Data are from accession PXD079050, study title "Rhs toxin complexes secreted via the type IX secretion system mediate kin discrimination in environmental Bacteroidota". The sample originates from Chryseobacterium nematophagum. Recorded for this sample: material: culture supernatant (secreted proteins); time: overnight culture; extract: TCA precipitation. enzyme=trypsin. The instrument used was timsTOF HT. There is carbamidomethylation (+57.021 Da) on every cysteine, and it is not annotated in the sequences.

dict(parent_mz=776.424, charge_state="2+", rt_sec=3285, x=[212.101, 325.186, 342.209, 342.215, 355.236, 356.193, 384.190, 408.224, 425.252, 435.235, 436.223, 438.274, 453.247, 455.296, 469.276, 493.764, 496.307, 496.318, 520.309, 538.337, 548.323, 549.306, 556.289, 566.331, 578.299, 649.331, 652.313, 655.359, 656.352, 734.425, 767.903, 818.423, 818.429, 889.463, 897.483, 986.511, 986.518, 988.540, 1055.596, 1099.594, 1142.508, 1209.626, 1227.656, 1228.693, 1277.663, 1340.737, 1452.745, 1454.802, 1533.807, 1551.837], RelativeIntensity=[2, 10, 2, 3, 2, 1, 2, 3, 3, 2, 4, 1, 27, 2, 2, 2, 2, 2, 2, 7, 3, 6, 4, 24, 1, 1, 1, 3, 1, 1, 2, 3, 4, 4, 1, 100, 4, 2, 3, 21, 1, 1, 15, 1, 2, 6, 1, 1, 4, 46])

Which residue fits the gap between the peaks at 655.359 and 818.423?
The interval measures 163.064 and matches tyrosine (Y), residue mass 163.063.

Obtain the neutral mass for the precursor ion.
(m/z − 1.00728) × 2 = 1550.833 Da.

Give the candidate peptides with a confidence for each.
PNIQLPAYVFAYR (0.99)

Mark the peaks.
y4+ (556.289); y5+ (655.359); y6+ (818.423); y7+ (889.463); y8+ (986.511); y8++ (493.764); y9+ (1099.594); y10+ (1227.656); y11+ (1340.737); b2+ (212.101); b3+ (325.186); b4+ (453.247); b5+ (566.331); b7+ (734.425); b8+ (897.483); b4-H2O+ (435.235); b4-NH3+ (436.223); b5-H2O+ (548.323); b5-NH3+ (549.306); a4+ (425.252); a5+ (538.337); precursor-NH3++ (767.903); precursor+ (1551.837); int IQL (355.236); int NIQ (356.193); int NIQL (469.276); int PAYVF (578.299)

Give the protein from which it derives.
Insulinase family protein (D1631_15235, A0A3M7THZ9), residues 259 to 271; it is shared, with other genes numbering 1.

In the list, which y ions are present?
y4, y5, y6, y7, y8, y9, y10 and y11.

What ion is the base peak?
The ion y8+ accounts for m/z 986.511: the last 8 residues (PAYVFAYR), charge 1+.

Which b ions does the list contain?
b2, b3, b4, b5, b7 and b8.